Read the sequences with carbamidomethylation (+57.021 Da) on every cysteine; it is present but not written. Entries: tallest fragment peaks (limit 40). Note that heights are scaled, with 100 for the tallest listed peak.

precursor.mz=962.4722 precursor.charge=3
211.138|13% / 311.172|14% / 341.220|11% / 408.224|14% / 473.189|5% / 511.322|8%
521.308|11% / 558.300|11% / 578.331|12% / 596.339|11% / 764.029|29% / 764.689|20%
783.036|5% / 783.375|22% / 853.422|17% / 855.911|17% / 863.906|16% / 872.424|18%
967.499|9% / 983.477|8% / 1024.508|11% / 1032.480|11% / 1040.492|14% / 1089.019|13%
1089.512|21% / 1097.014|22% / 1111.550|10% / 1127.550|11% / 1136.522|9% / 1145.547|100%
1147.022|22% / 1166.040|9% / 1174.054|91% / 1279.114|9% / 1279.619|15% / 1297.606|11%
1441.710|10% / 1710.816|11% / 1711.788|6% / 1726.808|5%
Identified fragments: no assignments
Top candidate: no reliable match
Neutral mass: 2884.395 Da

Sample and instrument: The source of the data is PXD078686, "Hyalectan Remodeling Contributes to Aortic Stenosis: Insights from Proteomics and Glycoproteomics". Sample from Homo sapiens. Sample details: material: aortic valve leaflet; extract: 4 M guanidine hydrochloride extract (core matrisome), deglycosylated. Proteolysis: trypsin. The peptide ions were fragmented by HCD; the mass spectrometer was Q Exactive HF.